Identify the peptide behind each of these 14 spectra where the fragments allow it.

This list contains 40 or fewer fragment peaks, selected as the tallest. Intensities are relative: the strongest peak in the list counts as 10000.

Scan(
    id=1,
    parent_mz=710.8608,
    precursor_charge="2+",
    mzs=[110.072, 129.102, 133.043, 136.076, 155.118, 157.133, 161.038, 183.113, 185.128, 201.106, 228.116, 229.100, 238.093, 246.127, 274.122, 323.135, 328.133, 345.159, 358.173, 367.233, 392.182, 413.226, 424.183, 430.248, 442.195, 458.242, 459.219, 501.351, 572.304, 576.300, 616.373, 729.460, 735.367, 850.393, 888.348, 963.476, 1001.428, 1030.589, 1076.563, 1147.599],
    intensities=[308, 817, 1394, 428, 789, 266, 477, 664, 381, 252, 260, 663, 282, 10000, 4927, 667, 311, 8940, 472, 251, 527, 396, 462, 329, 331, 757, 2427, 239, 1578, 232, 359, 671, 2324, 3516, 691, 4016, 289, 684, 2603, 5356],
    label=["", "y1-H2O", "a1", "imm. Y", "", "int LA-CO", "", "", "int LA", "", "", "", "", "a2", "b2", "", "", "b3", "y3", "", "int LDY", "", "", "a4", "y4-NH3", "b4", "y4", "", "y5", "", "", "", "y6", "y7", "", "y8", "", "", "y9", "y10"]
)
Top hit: C(cam)LALLDYLTNN(-nh3)K (prob. 35%) / C(cam)LALLDYLTN(-nh3)NK (prob. 35%)
Positional isomers that this scan does not fully resolve.
Measured neutral mass: 1419.707 Da

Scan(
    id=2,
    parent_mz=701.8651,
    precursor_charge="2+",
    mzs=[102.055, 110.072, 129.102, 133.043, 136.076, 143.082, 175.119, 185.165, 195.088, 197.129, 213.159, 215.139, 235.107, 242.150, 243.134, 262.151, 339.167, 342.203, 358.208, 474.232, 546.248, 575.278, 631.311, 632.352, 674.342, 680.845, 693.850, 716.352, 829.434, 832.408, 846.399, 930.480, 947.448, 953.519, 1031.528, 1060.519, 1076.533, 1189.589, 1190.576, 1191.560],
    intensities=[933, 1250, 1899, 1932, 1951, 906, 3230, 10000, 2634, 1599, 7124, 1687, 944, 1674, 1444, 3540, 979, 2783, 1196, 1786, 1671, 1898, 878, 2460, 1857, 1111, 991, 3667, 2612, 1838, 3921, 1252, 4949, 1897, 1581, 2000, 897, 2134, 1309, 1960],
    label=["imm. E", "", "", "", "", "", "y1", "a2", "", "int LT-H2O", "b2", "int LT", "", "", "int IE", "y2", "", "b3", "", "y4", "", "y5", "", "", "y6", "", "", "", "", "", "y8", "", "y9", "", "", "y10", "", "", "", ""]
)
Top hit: VIELTGDVTPDSR as its M+1 isotope (prob. 99%)
Intensity explained: 54%
Species: Nematostella vectensis
Measured neutral mass: 1401.716 Da (M+1 peak)
Residues whose order the peaks leave open: V1-I2, G6-D7, P10-D11

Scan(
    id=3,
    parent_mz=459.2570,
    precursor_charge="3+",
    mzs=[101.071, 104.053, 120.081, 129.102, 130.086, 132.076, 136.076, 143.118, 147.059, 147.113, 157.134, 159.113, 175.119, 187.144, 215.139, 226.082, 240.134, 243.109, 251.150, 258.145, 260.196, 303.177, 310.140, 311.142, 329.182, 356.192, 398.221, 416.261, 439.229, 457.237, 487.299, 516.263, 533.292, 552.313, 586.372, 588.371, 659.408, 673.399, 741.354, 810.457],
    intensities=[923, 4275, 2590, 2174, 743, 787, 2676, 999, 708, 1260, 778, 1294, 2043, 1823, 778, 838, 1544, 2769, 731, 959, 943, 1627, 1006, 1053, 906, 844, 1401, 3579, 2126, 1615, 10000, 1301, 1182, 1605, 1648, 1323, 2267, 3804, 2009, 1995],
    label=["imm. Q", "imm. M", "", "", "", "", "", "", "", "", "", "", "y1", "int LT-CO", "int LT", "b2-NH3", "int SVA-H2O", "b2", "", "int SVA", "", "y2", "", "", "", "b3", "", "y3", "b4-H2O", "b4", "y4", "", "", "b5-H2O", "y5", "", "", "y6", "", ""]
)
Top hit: NQLTLMSVALQR as its M+2 isotope (prob. 90%)
Intensity explained: 59%
Species: Nematostella vectensis
Measured neutral mass: 1374.749 Da (M+2 peak)
Residues whose order the peaks leave open: N1-Q2, L5-M6

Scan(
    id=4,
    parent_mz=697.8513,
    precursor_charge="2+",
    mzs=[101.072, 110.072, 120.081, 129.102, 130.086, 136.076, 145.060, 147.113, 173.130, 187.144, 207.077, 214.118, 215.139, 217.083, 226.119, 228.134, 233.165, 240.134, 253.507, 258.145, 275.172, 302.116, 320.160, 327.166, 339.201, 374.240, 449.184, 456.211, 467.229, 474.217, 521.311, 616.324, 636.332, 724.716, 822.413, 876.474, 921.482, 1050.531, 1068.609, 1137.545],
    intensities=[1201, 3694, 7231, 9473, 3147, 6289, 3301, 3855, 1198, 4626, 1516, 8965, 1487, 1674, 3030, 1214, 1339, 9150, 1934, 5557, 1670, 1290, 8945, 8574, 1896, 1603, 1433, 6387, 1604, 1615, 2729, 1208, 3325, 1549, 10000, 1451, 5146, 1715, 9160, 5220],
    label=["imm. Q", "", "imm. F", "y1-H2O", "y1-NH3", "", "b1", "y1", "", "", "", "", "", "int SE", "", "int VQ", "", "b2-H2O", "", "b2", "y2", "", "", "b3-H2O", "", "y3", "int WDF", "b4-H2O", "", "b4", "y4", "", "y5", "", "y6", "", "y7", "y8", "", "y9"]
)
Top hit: (carb)-TISEVWDFVQK (prob. 90%)
Intensity explained: 61%
Species: Nematostella vectensis
Measured neutral mass: 1393.688 Da
Residues whose order the peaks leave open: none

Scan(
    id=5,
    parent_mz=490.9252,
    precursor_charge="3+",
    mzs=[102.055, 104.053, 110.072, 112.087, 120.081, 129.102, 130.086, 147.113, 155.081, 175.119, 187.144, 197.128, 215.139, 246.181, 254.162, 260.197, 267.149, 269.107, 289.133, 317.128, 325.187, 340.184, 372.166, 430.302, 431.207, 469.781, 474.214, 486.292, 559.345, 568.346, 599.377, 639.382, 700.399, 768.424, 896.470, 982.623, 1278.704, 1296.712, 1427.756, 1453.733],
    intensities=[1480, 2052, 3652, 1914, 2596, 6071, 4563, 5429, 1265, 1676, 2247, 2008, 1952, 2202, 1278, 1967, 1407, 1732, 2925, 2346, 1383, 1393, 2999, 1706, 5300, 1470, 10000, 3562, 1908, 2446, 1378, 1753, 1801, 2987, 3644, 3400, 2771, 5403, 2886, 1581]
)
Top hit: unassigned
Measured neutral mass: 1469.754 Da

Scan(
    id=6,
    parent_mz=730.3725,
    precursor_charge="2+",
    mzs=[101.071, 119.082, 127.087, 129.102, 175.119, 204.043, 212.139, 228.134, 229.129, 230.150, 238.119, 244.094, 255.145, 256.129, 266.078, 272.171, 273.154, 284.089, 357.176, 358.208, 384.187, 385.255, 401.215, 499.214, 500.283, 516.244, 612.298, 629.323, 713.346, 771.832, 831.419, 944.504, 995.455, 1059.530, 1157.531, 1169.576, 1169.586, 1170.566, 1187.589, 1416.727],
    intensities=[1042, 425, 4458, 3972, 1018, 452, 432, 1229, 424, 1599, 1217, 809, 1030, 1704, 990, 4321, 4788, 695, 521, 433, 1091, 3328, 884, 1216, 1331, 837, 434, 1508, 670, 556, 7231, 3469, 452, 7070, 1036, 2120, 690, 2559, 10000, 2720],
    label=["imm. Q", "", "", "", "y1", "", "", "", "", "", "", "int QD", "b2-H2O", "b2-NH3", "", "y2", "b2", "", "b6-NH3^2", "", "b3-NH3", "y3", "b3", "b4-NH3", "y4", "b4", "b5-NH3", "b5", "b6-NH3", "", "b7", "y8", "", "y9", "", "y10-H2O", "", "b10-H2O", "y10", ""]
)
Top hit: (carb)-TKQDLTTEDIPR (prob. 85%) / TK(carb)QDLTTEDIPR (prob. 5%)
Positional isomers that this scan does not fully resolve.
Intensity explained: 73%
Species: Nematostella vectensis
Measured neutral mass: 1458.730 Da
Residues whose order the peaks leave open: T1-K2

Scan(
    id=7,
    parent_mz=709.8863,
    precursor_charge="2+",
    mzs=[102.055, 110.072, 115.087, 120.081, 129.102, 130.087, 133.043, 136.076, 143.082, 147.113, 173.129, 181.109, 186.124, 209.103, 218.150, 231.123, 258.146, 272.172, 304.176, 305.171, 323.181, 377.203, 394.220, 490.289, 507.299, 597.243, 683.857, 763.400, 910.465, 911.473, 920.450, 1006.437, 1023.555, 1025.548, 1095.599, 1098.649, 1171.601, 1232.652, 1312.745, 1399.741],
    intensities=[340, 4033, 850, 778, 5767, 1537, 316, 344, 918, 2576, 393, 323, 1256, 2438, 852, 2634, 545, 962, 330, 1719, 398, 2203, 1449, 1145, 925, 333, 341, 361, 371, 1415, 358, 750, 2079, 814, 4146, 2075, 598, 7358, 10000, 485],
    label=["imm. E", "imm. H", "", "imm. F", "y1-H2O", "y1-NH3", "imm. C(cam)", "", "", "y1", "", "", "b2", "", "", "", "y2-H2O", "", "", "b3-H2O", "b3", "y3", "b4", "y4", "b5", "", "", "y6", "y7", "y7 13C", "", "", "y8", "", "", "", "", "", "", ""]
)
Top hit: GKHAIFC(cam)LLTEK as its M+2 isotope (prob. 90%)
Intensity explained: 44%
Species: Nematostella vectensis
Measured neutral mass: 1417.758 Da (M+2 peak)
Residues whose order the peaks leave open: G1-K2, C7-L8, T10-E11

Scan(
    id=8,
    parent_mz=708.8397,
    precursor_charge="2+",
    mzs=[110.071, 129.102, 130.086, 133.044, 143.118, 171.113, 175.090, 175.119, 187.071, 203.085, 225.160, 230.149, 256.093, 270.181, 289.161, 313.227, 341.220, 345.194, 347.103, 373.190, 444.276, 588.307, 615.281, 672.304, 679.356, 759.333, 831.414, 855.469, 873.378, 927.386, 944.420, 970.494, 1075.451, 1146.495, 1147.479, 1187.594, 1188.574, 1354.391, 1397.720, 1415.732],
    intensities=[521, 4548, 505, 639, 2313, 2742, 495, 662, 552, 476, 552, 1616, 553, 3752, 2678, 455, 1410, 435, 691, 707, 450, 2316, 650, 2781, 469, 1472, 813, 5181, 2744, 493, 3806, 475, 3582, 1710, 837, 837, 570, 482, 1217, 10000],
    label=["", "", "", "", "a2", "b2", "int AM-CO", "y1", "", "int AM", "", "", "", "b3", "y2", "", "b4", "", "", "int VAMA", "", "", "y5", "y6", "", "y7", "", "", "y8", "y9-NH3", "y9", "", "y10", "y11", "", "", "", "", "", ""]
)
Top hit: GLVAMANSGPNDNR as its M+1 isotope (prob. 99%)
Intensity explained: 48%
Species: Nematostella vectensis
Measured neutral mass: 1415.665 Da (M+1 peak)
Residues whose order the peaks leave open: G1-L2, P10-D12

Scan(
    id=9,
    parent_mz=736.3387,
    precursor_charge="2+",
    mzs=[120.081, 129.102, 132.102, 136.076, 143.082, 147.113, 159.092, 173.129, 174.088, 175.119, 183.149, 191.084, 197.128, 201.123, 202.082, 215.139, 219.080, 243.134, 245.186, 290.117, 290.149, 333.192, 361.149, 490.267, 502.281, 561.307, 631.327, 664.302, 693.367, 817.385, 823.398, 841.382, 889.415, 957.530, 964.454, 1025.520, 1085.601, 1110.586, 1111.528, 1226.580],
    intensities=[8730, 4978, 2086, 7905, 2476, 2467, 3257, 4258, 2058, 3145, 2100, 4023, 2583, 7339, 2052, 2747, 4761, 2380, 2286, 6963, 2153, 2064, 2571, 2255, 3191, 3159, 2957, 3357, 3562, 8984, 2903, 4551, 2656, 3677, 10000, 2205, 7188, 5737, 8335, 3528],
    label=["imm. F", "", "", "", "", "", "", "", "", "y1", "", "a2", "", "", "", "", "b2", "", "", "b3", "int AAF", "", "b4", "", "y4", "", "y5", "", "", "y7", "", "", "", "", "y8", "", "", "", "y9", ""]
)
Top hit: SMAAFFGEEPVMR (prob. 99%)
Intensity explained: 40%
Measured neutral mass: 1470.663 Da
Peptide ends: one end was not made by the enzyme
Residues whose order the peaks leave open: S1-M2, G7-E8, P10-M12

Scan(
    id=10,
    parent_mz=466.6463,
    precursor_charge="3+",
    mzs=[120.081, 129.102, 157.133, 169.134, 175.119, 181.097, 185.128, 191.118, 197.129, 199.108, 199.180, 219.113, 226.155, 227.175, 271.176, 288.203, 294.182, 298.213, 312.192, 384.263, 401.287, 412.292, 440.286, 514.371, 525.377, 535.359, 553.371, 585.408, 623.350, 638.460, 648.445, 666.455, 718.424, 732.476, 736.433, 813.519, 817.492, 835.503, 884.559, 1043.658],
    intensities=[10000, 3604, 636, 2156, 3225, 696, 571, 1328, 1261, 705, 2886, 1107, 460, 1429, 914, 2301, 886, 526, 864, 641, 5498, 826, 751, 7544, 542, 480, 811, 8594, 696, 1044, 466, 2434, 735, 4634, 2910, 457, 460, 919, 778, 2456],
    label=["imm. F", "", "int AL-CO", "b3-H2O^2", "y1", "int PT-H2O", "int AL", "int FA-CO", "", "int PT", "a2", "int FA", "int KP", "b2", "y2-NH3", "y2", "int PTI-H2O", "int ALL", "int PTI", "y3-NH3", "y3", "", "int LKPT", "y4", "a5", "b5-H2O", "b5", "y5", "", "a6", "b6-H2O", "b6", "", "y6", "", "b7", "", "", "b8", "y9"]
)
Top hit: ILKPTIFALLLR (prob. 99%)
Intensity explained: 86%
Species: Nematostella vectensis
Measured neutral mass: 1396.917 Da
Peptide ends: one end was not made by the enzyme
Residues whose order the peaks leave open: P4-T5

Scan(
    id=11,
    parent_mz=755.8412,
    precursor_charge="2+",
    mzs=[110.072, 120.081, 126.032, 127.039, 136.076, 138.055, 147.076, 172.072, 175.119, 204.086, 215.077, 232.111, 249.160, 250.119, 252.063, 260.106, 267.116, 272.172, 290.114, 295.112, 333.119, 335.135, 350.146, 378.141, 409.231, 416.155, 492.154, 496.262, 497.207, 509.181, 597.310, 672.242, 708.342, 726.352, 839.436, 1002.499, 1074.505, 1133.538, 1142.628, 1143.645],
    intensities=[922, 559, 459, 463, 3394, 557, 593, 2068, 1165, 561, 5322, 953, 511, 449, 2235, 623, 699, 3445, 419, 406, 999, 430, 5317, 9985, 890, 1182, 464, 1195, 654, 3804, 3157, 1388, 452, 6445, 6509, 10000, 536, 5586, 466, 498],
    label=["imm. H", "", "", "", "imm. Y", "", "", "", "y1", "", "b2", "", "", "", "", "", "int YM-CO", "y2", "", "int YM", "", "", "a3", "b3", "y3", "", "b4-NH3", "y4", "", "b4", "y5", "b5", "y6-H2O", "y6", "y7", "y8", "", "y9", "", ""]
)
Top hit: (carb)-GNYMYIETSHPR (prob. 90%)
Intensity explained: 82%
Species: Nematostella vectensis
Measured neutral mass: 1509.668 Da
Residues whose order the peaks leave open: G1-N2

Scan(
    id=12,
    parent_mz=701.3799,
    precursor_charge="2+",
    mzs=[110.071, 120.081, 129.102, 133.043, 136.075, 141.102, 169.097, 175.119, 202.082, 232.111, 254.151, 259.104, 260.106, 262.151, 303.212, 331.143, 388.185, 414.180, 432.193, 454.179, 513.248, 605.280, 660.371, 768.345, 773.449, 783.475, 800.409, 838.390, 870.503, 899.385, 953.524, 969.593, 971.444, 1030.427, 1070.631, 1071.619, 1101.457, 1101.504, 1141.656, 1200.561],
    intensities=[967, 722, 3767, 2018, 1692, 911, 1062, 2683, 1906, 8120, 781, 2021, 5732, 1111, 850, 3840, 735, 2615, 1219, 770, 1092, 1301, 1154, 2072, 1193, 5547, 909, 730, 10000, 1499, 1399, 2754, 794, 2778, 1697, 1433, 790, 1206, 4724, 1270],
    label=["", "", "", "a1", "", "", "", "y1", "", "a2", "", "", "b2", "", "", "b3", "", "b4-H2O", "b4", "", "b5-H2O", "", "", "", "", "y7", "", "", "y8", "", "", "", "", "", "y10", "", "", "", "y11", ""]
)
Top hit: C(cam)VATVSPSTPLIR as its M+1 isotope (prob. 90%)
Intensity explained: 56%
Species: Nematostella vectensis
Measured neutral mass: 1400.745 Da (M+1 peak)
Residues whose order the peaks leave open: C1-V2, P7-I12

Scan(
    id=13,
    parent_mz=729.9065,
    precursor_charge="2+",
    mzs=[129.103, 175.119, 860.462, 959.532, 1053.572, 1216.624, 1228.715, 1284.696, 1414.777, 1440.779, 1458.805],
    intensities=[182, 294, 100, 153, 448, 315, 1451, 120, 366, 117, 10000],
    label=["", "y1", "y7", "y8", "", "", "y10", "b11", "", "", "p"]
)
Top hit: TELRVESVWALR (prob. 90%)
Intensity explained: 89%
Species: Nematostella vectensis
Measured neutral mass: 1457.798 Da
Peptide ends: one end was not made by the enzyme
Residues whose order the peaks leave open: T1-E2, L3-R4, E6-L11

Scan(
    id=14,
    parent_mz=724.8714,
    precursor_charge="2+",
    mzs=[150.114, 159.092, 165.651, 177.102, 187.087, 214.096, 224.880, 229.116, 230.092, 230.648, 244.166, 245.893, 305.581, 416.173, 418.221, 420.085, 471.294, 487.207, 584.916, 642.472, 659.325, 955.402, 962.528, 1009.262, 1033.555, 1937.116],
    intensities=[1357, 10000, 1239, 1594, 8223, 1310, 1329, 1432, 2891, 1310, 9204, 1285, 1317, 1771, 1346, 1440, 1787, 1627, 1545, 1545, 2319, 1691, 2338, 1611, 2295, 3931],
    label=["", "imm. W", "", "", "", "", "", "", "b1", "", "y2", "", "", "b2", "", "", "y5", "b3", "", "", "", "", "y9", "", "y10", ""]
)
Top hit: (carb)-WWAQSYLAGVPK (prob. 40%)
Measured neutral mass: 1447.728 Da

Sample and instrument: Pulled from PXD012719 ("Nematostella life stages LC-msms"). Species sampled: Nematostella vectensis. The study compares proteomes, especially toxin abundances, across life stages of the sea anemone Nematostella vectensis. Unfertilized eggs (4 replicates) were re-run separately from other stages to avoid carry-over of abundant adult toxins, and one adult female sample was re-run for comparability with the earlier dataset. Enzyme used for proteolysis: trypsin. These spectra were measured on Q Exactive. Fragment peaks have been charge-reduced to 1+ wherever their charge could be determined.